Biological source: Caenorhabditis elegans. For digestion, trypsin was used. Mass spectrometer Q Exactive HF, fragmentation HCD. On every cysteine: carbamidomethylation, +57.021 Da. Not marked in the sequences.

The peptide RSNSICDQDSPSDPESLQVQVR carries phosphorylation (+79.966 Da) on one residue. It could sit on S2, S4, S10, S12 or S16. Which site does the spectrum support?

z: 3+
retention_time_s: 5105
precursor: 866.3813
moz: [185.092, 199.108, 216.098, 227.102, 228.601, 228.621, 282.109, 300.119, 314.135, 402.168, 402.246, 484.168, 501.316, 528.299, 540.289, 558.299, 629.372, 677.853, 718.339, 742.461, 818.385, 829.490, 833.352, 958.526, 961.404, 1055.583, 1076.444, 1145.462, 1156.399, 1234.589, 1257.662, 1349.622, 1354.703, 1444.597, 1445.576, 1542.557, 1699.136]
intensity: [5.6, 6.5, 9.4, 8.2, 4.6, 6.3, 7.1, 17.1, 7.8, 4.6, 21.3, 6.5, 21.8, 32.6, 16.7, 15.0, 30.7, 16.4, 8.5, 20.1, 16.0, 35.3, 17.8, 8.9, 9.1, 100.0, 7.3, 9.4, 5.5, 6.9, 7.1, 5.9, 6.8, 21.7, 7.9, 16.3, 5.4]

The modification is located at S10, i.e. RSNSICDQDS(ph)PSDPESLQVQVR. When tested against y(12)++ at 677.853, y(11) at 1257.662 and y(12) at 1354.703, the placement at S10 holds and the placement at S12 does not. Fits S10, not S4: b(5) at 558.299, b(7) at 833.352 and b(8) at 961.404. Judged by y(9)++ at 528.299, y(7) at 829.490 and y(9) at 1055.583, the fit is to S10 and not to S16.

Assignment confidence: near certain, 99%
Annotated peaks: y(9) at 1055.583, y(7) at 829.490, y(9)++ at 528.299, y(5) at 629.372, y(4) at 501.316, b(13)-H3PO4 at 1444.597, y(3) at 402.246, y(6) at 742.461, b(7) at 833.352, internal PSD at 300.119, b(5)-H2O at 540.289, y(12)++ at 677.853, b(13) at 1542.557, b(5) at 558.299, b(10)-H3PO4 at 1145.462, b(8) at 961.404, y(8) at 958.526, b(6) at 718.339, internal PE at 227.102, internal PES at 314.135, b(9) at 1076.444, internal PSD-H2O at 282.109, y(11) at 1257.662, y(12) at 1354.703, internal PE-CO at 199.108, internal PS at 185.092